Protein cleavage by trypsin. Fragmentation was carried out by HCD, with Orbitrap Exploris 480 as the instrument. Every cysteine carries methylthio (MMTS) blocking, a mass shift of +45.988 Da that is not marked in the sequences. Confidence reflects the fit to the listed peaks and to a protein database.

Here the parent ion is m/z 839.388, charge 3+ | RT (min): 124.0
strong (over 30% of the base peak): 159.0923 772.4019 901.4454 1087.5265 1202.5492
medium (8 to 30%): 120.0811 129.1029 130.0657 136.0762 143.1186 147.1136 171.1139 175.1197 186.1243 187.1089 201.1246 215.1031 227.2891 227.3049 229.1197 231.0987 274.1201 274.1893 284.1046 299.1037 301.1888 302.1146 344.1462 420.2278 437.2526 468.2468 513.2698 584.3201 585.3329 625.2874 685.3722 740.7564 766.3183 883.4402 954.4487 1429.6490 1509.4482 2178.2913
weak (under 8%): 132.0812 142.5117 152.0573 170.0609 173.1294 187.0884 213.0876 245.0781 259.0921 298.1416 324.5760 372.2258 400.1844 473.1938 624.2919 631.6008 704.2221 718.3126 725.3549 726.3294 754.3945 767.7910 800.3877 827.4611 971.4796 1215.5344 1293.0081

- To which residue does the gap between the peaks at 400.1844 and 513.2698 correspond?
  A residue mass of 113.0841, that of leucine or isoleucine (L/I), matches the observed gap of 113.0854.

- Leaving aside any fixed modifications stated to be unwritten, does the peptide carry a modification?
  No, none to report.

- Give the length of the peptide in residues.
  21 residues in total.

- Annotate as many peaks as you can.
  175.1197  y1 +R
274.1893  y2 +V
437.2526  y3 +Y
584.3201  y4 +F
685.3722  y5 +T
772.4019  y6 +S
901.4454  y7 +E
1087.5265  y8 +W
1202.5492  y9 +D
171.1139  b2 +GL
400.1844  b4 +DN
513.2698  b5 +L
971.4796  b9
1215.5344  b11 +ED
1429.6490  b13 +VD
420.2278  y3-17
754.3945  y6-18
883.4402  y7-18
625.2874  b6-17
725.3549  b7-18
726.3294  b7-17
954.4487  b9-17
143.1186  a2
187.1089  int(DV-28)
201.1246  int(LD-28)
213.0876  int(ET-18)
215.1031  int(DV)
229.1197  int(LD)
231.0987  int(ET)
245.0781  int(ED)
274.1201  int(DW-28)
302.1146  int(DW)
344.1462  int(VED)
473.1938  int(EVED)
120.0811  imm F
136.0762  imm Y
159.0923  imm W

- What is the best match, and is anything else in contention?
  1. GLDNLETEVEDVDWESTFYVR: near certain